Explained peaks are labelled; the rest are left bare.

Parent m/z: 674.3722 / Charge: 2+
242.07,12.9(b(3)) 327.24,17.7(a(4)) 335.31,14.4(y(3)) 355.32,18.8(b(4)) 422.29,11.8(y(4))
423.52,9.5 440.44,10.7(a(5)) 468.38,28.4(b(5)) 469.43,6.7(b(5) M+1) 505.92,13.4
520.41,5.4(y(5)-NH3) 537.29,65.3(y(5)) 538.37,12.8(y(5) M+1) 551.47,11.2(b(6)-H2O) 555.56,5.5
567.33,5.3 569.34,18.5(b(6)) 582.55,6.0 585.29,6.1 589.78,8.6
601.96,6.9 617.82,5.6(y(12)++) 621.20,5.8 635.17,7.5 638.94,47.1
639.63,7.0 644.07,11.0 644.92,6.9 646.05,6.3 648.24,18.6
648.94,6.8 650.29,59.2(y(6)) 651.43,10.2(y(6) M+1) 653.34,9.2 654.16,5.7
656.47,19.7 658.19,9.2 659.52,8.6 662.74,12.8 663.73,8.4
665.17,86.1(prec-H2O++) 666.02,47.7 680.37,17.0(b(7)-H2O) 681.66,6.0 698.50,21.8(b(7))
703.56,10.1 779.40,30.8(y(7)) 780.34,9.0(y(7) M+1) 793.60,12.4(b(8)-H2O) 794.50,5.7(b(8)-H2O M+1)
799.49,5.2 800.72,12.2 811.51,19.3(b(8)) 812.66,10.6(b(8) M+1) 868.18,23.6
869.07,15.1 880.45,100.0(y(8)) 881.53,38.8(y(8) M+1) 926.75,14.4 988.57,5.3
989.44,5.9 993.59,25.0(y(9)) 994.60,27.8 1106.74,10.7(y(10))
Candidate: LGALLTEIN(+0.98)SSTK [near certain]
Modified residues: deamidation on N9 | Molecular formula: C58H102N14O22 | Monoisotopic mass: 1346.7293 Da | Residues the ladder does not order: G2-A3, S11-K13

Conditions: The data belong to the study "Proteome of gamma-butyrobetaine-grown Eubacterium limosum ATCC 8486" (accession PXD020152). Organism: Eubacterium limosum. Experimental condition: strain: ATCC 8486; genome: CP019962.1; material: cells; treatment: gamma-butyrobetaine as growth substrate; dose: 50 mM; medium: defined anaerobic low salt medium. Digestion was done with trypsin. Instrument of acquisition: Orbitrap Fusion. Fragment m/z values are accurate only to about 0.5.